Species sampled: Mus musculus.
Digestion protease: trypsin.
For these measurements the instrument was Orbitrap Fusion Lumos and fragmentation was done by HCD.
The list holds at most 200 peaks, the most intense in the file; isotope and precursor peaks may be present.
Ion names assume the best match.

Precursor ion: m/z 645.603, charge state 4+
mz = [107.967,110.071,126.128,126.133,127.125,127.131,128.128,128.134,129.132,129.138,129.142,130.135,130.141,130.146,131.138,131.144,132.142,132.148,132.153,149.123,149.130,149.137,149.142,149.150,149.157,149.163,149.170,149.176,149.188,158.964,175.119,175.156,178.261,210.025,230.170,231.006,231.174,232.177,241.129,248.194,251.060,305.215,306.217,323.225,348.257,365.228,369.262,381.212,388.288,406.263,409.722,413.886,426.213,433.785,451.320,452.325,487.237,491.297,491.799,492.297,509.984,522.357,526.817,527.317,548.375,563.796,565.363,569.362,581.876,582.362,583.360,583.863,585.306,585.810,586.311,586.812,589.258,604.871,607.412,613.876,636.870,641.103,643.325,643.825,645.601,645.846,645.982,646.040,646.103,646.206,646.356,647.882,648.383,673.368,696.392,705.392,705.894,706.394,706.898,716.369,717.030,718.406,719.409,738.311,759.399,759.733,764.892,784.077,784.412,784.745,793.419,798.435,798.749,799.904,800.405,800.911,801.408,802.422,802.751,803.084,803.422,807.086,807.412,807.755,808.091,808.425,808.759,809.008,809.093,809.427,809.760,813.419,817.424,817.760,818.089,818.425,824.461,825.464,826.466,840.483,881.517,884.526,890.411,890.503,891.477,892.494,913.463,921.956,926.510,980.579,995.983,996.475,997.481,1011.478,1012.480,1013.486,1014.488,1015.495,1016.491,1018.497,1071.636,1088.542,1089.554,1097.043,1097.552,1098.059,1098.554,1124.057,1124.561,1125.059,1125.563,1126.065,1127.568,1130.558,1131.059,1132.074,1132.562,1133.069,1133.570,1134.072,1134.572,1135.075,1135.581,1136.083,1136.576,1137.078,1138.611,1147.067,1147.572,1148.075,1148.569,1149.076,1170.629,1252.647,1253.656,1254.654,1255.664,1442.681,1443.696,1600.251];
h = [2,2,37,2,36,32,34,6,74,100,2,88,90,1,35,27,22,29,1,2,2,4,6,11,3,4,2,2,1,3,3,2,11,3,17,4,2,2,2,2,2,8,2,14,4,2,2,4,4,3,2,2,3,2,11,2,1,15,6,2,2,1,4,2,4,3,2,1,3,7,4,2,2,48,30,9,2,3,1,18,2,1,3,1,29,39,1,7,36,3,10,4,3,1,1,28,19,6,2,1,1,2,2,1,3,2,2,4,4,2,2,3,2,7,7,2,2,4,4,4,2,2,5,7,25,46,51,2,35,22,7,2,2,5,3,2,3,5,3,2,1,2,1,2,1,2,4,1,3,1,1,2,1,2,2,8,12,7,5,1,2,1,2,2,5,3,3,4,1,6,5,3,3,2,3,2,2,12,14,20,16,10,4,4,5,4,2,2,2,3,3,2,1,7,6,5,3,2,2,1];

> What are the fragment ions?
451.320 -> y1 +K(tmtpro), 582.362 -> y2 +M, 798.435 -> y4 +SE, 913.463 -> y5 +D, 585.810 -> y7++ +TR, 643.325 -> y8++ +D, 799.904 -> y11++ +ALE, 369.262 -> b1++ +(tmtpro)-K(tmtpro), 433.785 -> b2++ +E, 491.297 -> b3++ +D, 526.817 -> b4++ +A, 647.882 -> b6++ +LE, 705.392 -> b7++ +D, 891.477 -> b10++ +TRD, 696.392 -> b7-H2O++, 641.103 -> precursor-H2O++++, 645.601 -> precursor++++, 305.215 -> tag ion, 126.128 -> tag reporter, 126.133 -> tag reporter, 127.125 -> tag reporter, 127.131 -> tag reporter, 128.128 -> tag reporter, 128.134 -> tag reporter, 129.132 -> tag reporter, 129.138 -> tag reporter, 129.142 -> tag reporter, 130.135 -> tag reporter, 130.141 -> tag reporter, 130.146 -> tag reporter, 131.138 -> tag reporter, 131.144 -> tag reporter, 132.142 -> tag reporter, 132.148 -> tag reporter, 132.153 -> tag reporter, 306.217 -> tag ion M+1, 452.325 -> y1 M+1, 491.799 -> b3++ M+1, 492.297 -> b3++ M+2, 527.317 -> b4++ M+1, 583.360 -> y2 M+1, 586.311 -> y7++ M+1, 586.812 -> y7++ M+2, 643.825 -> y8++ M+1, 645.846 -> precursor++++ M+1, 646.103 -> precursor++++ M+2, 646.356 -> precursor++++ M+3, 648.383 -> b6++ M+1, 705.894 -> b7++ M+1, 706.394 -> b7++ M+2, 706.898 -> b7++ M+3, 800.405 -> y11++ M+1, 800.911 -> y11++ M+2, 801.408 -> y11++ M+3

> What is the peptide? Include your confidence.
(tmtpro)-K(tmtpro)EDALEDTRDSEMK(tmtpro), 99%

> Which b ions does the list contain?
b1, b2, b3, b4, b6, b7 and b10.